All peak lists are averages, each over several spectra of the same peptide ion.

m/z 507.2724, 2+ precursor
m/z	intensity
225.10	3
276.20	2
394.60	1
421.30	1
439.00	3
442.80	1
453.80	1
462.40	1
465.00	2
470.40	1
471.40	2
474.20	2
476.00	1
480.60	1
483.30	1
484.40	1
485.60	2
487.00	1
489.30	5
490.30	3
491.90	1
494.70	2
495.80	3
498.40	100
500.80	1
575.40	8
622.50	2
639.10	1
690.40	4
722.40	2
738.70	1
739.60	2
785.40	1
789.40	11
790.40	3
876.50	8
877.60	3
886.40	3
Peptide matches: {"HSVDLSSLR": "99%"}
Mods: none
Chemical formula: C42H72N14O15
Calculated mass: 1012.5302 Da
Share of listed intensity explained: 74%
Protein: Uncharacterized protein C56F8.02 (SPAC56F8.02, Q10250)
Organism: Schizosaccharomyces pombe
Residues whose order the peaks leave open: L5-R9
Explained peaks: 498.40 -> prec-H2O++; 789.40 -> y7+; 575.40 -> y5+; 876.50 -> y8+; 690.40 -> y6+; 439.00 -> y8++; 877.60 -> y8+ M+1; 225.10 -> b2+; 790.40 -> y7+ M+1

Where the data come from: The sample originates from Schizosaccharomyces pombe. The peptide ions were fragmented by CID. Low-resolution MS/MS; allow 0.5 m/z on fragment masses.